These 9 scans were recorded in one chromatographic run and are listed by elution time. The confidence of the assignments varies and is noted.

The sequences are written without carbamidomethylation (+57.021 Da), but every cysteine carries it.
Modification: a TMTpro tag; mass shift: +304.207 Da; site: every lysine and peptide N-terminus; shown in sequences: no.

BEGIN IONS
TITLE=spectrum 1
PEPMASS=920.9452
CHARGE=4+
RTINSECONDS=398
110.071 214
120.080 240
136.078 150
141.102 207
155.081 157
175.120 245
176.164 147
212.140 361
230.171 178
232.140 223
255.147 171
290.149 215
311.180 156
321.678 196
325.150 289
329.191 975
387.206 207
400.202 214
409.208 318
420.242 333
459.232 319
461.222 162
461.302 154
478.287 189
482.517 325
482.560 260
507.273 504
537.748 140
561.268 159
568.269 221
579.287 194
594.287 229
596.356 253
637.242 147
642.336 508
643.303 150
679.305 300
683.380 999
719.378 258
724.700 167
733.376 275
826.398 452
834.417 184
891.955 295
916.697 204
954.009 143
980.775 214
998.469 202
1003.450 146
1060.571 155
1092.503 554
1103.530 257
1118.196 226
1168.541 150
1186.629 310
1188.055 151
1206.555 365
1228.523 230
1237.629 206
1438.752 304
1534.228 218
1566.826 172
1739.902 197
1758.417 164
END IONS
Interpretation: DSPETEEN(deam)PAPEPRSATEPGPPGYSVSPAVPGR via the M+1 peak, 50%; DSPETEENPAPEPRSATEPGPPGYSVSPAVPGR via the M+2 peak, 35%
Deamidation and a 13C precursor both add about 1 Da.
Protein: Hepatic and glial cell adhesion molecule (HEPACAM, Q14CZ8)
Ions assigned (top candidate): 136.078: Imm-Y, 175.120: y1+, 232.140: y2+, 329.191: y3+, 420.242: b1+, 507.273: b2+, 596.356: y6+, 642.336: y13++, 683.380: y7+, 719.378: y15++, 733.376: b4+, 834.417: b5+, 998.469: b16-NH3++, 1092.503: b7+, 1186.629: y12+, 1534.228: b27-NH3++

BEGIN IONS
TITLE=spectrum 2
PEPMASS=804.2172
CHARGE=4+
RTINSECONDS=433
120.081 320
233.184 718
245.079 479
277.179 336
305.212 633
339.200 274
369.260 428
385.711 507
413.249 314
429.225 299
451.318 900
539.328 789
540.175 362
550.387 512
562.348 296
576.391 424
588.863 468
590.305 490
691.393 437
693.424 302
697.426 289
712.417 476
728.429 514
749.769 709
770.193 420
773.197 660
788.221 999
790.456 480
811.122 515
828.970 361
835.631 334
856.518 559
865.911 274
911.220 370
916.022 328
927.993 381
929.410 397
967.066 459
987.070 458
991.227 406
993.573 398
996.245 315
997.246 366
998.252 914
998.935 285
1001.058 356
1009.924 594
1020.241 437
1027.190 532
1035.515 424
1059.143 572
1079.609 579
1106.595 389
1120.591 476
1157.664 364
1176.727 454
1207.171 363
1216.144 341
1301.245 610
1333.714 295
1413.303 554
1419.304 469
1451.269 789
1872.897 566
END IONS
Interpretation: KPDQVFQSYKPGEVM(ox)VK via the M+1 peak, 85%
Molecular formula: C122[13C]28H242N26[15N]8O39S; Monoisotopic mass: 3211.8421 Da; Protein: Ubiquitin carboxyl-terminal hydrolase 47 (USP47, Q96K76)
Ions assigned: 120.081: Imm-F, 305.212: tag ion, 369.260: b1++, 451.318: y1+, 539.328: b4++, 550.387: y2+, 588.863: b5++, 697.426: y3+, 828.970: y9-H2O++, 1079.609: y7+, 1176.727: b5+

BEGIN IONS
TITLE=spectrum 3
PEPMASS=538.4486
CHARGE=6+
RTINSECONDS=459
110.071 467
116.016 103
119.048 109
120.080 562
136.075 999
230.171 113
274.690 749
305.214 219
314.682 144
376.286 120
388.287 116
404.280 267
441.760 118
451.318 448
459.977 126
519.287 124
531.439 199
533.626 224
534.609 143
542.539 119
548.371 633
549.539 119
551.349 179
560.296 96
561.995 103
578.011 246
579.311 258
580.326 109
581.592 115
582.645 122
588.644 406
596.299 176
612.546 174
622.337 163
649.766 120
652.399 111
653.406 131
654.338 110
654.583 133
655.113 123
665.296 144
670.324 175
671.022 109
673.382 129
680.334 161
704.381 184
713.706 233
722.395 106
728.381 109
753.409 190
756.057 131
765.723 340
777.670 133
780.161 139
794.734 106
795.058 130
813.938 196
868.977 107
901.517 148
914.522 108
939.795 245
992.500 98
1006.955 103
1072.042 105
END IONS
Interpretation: VFTFTHNPHQLHVFETCYNPK via the M+1 peak, 80%
Ions assigned: 110.071: Imm-H, 120.080: Imm-F, 136.075: Imm-Y, 274.690: y2++, 305.214: tag ion, 376.286: a1+, 404.280: b1+, 451.318: y1+, 519.287: b6++, 548.371: y2+, 551.349: b2+, 588.644: b12+++, 652.399: b3+, 653.406: b3+ isotope, 713.706: b15+++, 813.938: b11++

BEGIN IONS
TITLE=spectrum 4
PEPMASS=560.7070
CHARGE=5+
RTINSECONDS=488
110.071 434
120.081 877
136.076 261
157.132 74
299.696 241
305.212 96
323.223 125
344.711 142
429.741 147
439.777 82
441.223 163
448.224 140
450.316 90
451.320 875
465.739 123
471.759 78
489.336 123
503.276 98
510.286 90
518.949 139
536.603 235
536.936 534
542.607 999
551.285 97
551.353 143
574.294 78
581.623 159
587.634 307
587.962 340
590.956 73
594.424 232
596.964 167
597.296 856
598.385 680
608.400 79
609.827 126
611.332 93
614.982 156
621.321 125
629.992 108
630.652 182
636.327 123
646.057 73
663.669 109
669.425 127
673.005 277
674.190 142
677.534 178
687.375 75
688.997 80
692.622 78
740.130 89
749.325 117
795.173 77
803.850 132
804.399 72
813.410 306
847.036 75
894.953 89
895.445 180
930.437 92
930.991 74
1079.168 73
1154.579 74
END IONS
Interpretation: FVHTSFHGVGHDYVQLAFK via the M+2 peak, 99%
Molecular formula: C120[13C]14H195N29[15N]4O32; Monoisotopic mass: 2796.4997 Da; Protein: Glucose 1,6-bisphosphate synthase (PGM2L1, Q6PCE3)
Ions assigned: 110.071: Imm-H, 120.081: Imm-F, 136.076: Imm-Y, 299.696: y2++, 305.212: tag ion, 344.711: b3++, 429.741: b5-H2O++, 441.223: int. FHGV, 451.320: y1+, 503.276: b6-H2O++, 542.607: b12+++, 551.353: b2+, 596.964: b13+++, 597.296: b13+++ isotope, 598.385: y2+, 629.992: b14+++, 669.425: y3+, 687.375: b10++, 804.399: b12-H2O++, 813.410: b12++, 894.953: b13++

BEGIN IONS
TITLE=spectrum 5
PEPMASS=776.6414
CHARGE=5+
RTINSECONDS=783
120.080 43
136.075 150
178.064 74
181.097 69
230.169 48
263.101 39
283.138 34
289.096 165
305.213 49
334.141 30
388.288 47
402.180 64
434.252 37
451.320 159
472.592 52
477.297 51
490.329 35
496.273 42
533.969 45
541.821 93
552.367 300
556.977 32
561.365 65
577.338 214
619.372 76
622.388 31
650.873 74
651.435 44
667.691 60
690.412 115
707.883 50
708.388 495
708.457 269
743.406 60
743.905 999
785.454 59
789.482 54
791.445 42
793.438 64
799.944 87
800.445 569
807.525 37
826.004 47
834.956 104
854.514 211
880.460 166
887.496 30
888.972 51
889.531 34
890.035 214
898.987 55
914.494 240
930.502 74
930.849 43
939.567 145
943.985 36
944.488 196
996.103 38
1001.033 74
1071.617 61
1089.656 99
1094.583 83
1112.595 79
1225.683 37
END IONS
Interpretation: SKEEAFDAICQLVAGKEPANVGVTK via the M+1 peak, 99%
Molecular formula: C147[13C]28H289N35[15N]8O51S; Monoisotopic mass: 3877.1766 Da; Protein: Tubulin polymerization-promoting protein family member 3 (TPPP3, Q9BW30)
Ions assigned: 120.080: Imm-F, 263.101: int. FD, 283.138: int. PAN, 289.096: int. CQ, 305.213: tag ion, 334.141: int. AFD, 402.180: int. ICQ, 451.320: y1+, 477.297: b3++, 490.329: int. GK, 541.821: b4++, 552.367: y2+, 561.365: int. AGK, 577.338: b5++, 619.372: int. GKE, 650.873: b6++, 651.435: y3+, 690.412: int. AGKE, 708.388: b7++, 708.457: y4+, 743.905: b8++, 791.445: b9-H2O++, 800.445: b9++, 807.525: y5+, 826.004: y10++, 854.514: y11++, 880.460: b10++, 887.496: b16+++, 890.035: y12++, 939.567: y13++, 944.488: b11++, 996.103: y14++, 1001.033: b12++, 1089.656: y8+

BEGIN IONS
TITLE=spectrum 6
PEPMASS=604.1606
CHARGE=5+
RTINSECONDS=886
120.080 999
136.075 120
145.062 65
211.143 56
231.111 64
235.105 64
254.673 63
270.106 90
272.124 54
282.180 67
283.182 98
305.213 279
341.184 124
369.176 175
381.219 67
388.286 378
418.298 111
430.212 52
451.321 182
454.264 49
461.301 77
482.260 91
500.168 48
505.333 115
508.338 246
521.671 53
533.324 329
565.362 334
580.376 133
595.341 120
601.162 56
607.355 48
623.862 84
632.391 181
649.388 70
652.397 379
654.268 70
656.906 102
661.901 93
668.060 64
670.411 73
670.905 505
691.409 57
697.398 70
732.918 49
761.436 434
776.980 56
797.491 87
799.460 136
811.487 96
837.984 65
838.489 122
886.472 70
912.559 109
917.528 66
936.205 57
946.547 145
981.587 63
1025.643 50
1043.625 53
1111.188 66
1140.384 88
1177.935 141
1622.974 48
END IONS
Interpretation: LDVEFKPLAPDGVLLFSGGK via the M+2 peak, 99%
Molecular formula: C123[13C]21H231N25[15N]6O37; Monoisotopic mass: 3013.7674 Da; Protein: Basement membrane-specific heparan sulfate proteoglycan core protein (HSPG2, P98160)
Ions assigned: 120.080: Imm-F, 145.062: int. SG, 211.143: int. PL, 235.105: int. FS, 254.673: y2++, 270.106: int. PDG, 272.124: int. DGV, 282.180: int. PLA, 283.182: y3++, 305.213: tag ion, 369.176: int. PDGV, 418.298: b1+, 451.321: y1+, 482.260: int. PDGVL, 505.333: a2+, 508.338: y2+, 533.324: b2+, 565.362: y3+, 580.376: int. FK, 595.341: int. PDGVLL, 632.391: b3+, 652.397: y4+, 661.901: b6-H2O++, 670.905: b6++, 697.398: y11++, 732.918: y12++, 761.436: b4+, 799.460: y5+, 811.487: b9++, 837.984: y14++, 838.489: y14++ isotope, 912.559: y6+, 917.528: b11++, 1025.643: y7+, 1043.625: b14-NH3++

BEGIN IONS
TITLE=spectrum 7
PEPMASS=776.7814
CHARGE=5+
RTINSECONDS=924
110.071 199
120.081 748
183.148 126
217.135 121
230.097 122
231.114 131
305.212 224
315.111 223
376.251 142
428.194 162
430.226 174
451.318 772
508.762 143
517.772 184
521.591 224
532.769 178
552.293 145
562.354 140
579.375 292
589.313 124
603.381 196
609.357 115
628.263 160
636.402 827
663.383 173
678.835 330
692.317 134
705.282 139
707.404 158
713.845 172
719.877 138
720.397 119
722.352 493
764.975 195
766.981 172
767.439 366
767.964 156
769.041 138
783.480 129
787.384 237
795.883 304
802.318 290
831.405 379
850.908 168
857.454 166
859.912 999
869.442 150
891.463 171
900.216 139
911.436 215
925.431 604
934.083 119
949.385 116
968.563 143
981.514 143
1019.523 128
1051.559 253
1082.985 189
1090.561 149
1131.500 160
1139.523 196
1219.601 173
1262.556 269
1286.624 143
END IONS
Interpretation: AQVCQQAEHSFAGMPCGIMDQFISLMGQK via the M+2 peak, 99%
Molecular formula: C154[13C]14H267N41[15N]4O49S5; Monoisotopic mass: 3876.8739 Da; Protein: Galactokinase (GALK1, P51570)
Ions assigned: 110.071: Imm-H, 120.081: Imm-F, 305.212: tag ion, 315.111: int. PCG, 376.251: b1+, 428.194: int. PCGI, 451.318: y1+, 562.354: y2-NH3+, 579.375: y2+, 603.381: b3+, 636.402: y3+, 678.835: b9++, 713.845: b10-NH3++, 722.352: b10++, 767.439: y4+, 795.883: b11++, 831.405: b12++, 850.908: b13-H2O++, 859.912: b13++, 891.463: b5+, 925.431: b14++, 1019.523: b6+, 1090.561: b7+, 1219.601: b8+

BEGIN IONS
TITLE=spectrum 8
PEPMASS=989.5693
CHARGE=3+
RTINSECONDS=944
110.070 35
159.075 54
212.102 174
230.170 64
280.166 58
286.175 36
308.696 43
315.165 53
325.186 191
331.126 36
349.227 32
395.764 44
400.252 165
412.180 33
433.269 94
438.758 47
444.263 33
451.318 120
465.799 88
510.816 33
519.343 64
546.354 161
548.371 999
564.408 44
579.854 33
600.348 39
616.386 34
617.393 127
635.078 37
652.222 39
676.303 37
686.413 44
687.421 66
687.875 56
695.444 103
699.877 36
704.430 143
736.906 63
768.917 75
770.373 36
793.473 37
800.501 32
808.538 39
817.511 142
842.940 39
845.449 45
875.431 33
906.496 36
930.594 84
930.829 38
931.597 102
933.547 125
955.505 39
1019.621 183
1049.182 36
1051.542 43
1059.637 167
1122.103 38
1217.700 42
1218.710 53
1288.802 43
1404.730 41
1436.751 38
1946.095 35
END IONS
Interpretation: QLASLLEGTSDQSVVIPNLFPK via the M+2 peak, 99%
Molecular formula: C122[13C]14H224N28[15N]4O40; Monoisotopic mass: 2963.6829 Da; Protein: Piezo-type mechanosensitive ion channel component 1 (PIEZO1, Q92508)
Ions assigned: 159.075: int. AS, 212.102: int. PN, 286.175: int. SVV, 315.165: int. QSV, 325.186: int. IPN, 331.126: int. SDQ, 433.269: b1+, 451.318: y1+, 546.354: b2+, 548.371: y2+, 616.386: y8++, 617.393: b3+, 686.413: b4-H2O+, 687.421: b4-H2O+ isotope, 695.444: y3+, 704.430: b4+, 808.538: y4+, 817.511: b5+, 930.594: b6+, 931.597: b6+ isotope, 1019.621: y6+, 1059.637: b7+, 1217.700: b9+, 1218.710: b9+ isotope, 1946.095: b16+

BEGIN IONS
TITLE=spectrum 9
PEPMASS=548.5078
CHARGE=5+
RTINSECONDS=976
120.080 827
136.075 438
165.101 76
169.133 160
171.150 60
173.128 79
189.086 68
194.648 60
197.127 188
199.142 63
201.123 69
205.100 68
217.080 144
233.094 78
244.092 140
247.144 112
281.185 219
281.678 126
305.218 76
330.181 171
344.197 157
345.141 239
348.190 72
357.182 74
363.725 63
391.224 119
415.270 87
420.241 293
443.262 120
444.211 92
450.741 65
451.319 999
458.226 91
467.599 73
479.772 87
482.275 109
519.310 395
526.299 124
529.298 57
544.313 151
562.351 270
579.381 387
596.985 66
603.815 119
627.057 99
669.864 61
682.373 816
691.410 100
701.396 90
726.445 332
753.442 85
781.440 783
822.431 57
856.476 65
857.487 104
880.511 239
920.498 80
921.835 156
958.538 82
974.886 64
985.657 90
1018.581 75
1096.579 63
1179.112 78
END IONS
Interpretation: DVYVVTDQIPVFVTMFQK via the M+1 peak, 99%
Molecular formula: C116[13C]14H203N23[15N]4O34S; Monoisotopic mass: 2736.5058 Da; Protein: Transmembrane glycoprotein NMB (GPNMB, Q14956)
Ions assigned: 120.080: Imm-F, 136.075: Imm-Y, 169.133: int. PV-CO, 171.150: int. VV-CO, 173.128: int. VT-CO, 189.086: int. TD-CO, 197.127: int. PV, 199.142: int. VV, 201.123: int. VT, 205.100: int. TM-CO, 217.080: int. TD, 233.094: int. TM, 244.092: int. DQ, 247.144: int. VF, 281.678: y2-NH3++, 330.181: int. FVT-H2O, 344.197: int. PVF, 345.141: int. TDQ, 348.190: int. FVT, 363.725: y3++, 420.241: b1+, 443.262: int. PVFV, 444.211: int. VTDQ, 451.319: y1+, 458.226: int. TDQI, 479.772: y5++, 519.310: b2+, 544.313: int. PVFVT, 562.351: y2-NH3+, 579.381: y2+, 682.373: b3+, 726.445: y3+, 753.442: a4+, 781.440: b4+, 857.487: y4+, 880.511: b5+, 920.498: y13-H2O++, 958.538: y5+, 1096.579: b7+

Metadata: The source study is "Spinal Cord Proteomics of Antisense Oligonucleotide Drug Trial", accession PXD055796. The specimen is from Homo sapiens. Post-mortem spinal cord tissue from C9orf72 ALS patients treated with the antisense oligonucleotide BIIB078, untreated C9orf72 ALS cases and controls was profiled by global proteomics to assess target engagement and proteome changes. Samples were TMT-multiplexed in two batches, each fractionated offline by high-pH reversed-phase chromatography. Sample conditions: run type: fraction series; material: spinal cord tissue; extract: high-pH reversed-phase peptide fraction; fraction: 28. Proteolysis was carried out with trypsin. Fragment spectra were generated by HCD and measured on Orbitrap Astral.